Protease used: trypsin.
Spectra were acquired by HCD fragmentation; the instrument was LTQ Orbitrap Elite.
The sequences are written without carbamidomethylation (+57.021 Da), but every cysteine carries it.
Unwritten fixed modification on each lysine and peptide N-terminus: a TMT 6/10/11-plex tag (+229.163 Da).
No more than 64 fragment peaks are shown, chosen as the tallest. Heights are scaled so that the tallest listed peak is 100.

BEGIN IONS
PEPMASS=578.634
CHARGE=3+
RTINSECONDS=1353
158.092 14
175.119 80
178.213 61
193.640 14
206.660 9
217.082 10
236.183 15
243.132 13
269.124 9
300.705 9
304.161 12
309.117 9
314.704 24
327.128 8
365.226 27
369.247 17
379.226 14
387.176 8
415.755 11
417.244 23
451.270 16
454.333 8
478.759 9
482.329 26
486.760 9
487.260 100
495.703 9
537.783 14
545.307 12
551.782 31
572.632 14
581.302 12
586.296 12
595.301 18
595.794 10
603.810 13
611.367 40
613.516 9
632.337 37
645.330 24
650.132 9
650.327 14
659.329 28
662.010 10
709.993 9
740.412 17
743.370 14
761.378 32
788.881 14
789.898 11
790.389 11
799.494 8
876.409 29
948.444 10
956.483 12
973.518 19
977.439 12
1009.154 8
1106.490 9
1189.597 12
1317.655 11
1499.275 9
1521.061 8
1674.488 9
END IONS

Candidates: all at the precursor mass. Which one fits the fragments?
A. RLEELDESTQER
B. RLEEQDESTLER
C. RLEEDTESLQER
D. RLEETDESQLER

D - RLEETDESQLER. Compare the matched b and y ions: 7 for A, 10 for B, 15 for C and 19 for D.

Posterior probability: 99%
Fragment matches: y1-NH3 at 158.092, y1 at 175.119, b1^2 at 193.640, TD internal at 217.082, LE internal at 243.132, y2 at 304.161, b3^2 at 314.704, b4^2 at 379.226, y3 at 417.244, b2-NH3 at 482.329, b6^2 at 487.260, y4 at 545.307, b7^2 at 551.782, precursor-H2O^3 at 572.632, b8-H2O^2 at 586.296, b8^2 at 595.301, b3-NH3 at 611.367, y5 at 632.337, b9-H2O^2 at 650.327, b9^2 at 659.329, b4-NH3 at 740.412, y6-H2O at 743.370, y6 at 761.378, y7 at 876.409, b6-NH3 at 956.483, b6 at 973.518, y8 at 977.439, y9 at 1106.490, b8 at 1189.597, b9 at 1317.655